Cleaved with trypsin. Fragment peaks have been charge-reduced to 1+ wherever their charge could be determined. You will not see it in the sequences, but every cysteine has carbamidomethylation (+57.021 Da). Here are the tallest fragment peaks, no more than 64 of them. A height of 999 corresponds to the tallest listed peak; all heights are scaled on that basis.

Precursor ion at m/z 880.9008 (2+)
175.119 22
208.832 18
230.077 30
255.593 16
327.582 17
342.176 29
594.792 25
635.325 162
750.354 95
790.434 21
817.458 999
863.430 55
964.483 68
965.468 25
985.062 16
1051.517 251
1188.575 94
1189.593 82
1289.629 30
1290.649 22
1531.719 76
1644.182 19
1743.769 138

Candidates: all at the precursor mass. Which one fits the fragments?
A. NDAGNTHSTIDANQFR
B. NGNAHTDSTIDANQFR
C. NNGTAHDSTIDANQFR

Candidate A: NDAGNTHSTIDANQFR. Matched b and y ions by option: 11 for A, 6 for B and 6 for C.

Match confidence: 99%
Identified fragments: 175.119 = y(1); 230.077 = b(2); 594.792 = y(10)^2+; 635.325 = y(5); 750.354 = y(6); 863.430 = y(7); 964.483 = y(8); 1051.517 = y(9); 1188.575 = y(10); 1289.629 = y(11); 1531.719 = y(14)